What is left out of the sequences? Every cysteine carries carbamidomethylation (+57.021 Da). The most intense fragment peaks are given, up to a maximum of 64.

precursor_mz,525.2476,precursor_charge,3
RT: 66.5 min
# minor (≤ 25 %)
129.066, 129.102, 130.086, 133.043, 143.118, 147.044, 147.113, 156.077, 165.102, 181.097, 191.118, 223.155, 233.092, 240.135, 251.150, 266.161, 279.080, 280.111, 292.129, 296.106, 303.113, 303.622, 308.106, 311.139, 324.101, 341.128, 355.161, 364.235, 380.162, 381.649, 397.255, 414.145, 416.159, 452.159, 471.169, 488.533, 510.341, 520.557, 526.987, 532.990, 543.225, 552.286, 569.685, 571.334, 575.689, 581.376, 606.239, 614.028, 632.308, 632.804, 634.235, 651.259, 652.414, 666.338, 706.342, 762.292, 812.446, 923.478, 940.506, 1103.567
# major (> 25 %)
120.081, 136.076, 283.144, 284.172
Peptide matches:
* YFCYQCAALLHK, probability 99%
PTMs: only the fixed ones | Theoretical neutral mass: 1572.7217 Da | Backbone bonds with an ion: 10 of 11 | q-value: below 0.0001 | Protein: Zinc finger protein 613-like isoform X1 (LOC113494092, A0A7E5VIF8) | Organism: Trichoplusia ni | Order not shown by the fragments: Y1-F2
Annotation: F immonium = 120.08, y1-H2O = 129.10, y1-NH3 = 130.09, C(cam) immonium = 133.04, Y immonium = 136.08, y1 = 147.11, int. LH-CO = 223.16, int. LH = 251.15, y2-H2O = 266.16, int. FC-CO = 280.11, a2 = 283.14, y2 = 284.17, int. YQ = 292.13, int. CY-CO = 296.11, int. CAA = 303.11, int. FC = 308.11, b2 = 311.14, int. CY = 324.10, int. LLH = 364.24, y3 = 397.26, int. CYQ = 452.16, b3 = 471.17, y4 = 510.34, y9^2 = 552.29, y5 = 581.38, a4 = 606.24, y10^2 = 632.31, y10^2 iso1 = 632.80, b4 = 634.24, y6 = 652.41, b5 = 762.29, y7 = 812.45, y8-NH3 = 923.48, y8 = 940.51, y9 = 1103.57

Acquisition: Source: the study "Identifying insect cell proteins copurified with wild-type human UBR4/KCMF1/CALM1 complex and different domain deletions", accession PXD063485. The sample originates from Trichoplusia ni. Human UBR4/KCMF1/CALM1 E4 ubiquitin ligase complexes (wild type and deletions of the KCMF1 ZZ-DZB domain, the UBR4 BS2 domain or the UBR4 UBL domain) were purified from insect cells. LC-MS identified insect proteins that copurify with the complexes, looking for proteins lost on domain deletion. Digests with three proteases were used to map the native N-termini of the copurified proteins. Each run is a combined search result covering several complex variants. Recorded for this sample: strain: High Five cells; material: purified recombinant human UBR4/KCMF1/CALM1 complex with copurified insect proteins; extract: HisTrap affinity and size-exclusion purification. Protein cleavage by trypsin. The mass spectrometer used was Orbitrap Exploris 480, with HCD as the fragmentation method.